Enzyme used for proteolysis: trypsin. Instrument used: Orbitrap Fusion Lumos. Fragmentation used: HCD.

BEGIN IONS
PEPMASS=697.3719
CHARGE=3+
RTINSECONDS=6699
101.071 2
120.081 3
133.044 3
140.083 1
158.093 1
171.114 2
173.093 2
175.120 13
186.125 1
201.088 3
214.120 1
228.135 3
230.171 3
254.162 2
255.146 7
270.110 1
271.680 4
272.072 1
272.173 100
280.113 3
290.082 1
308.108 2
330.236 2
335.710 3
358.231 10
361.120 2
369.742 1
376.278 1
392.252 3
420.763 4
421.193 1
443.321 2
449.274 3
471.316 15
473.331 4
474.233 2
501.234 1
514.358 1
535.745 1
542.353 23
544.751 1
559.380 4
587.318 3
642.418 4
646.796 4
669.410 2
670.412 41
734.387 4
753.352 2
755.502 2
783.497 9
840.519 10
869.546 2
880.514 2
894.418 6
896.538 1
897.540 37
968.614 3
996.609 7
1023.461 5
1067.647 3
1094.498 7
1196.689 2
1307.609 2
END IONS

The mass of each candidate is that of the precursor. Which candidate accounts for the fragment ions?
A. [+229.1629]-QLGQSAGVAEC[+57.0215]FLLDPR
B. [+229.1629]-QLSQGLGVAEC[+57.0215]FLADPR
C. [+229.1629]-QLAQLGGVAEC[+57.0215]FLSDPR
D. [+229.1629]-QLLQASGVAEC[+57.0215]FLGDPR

Candidate C.

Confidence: 99%
Peak assignments: y1 175.120 | y2 272.173 | y4 474.233 | y5 587.318 | y6 734.387 | y7 894.418 | y8 1023.461 | y9 1094.498 | y12 1307.609 | b1 358.231 | b2 471.316 | b3 542.353 | b4 670.412 | b5 783.497 | b6 840.519 | b7 897.540 | b8 996.609 | b9 1067.647 | b10 1196.689 | y1-NH3 158.093 | y2-H2O 254.162 | y2-NH3 255.146 | b7-NH3 880.514 | a1 330.236 | a2 443.321 | a3 514.358 | a4 642.418 | a5 755.502 | a7 869.546 | a8 968.614 | internal-LG 171.114 | internal-AE-CO 173.093 | internal-AE 201.088 | internal-GGV 214.120 | internal-LGG 228.135 | internal-EC[+57.0215]-H2O 272.072 | internal-C[+57.0215]F-CO 280.113 | internal-EC[+57.0215] 290.082 | internal-C[+57.0215]F 308.108 | internal-AEC[+57.0215] 361.120 | internal-C[+57.0215]FL 421.193 | Q immonium 101.071 | F immonium 120.081 | C(cam) immonium 133.044 | whole tag 230.171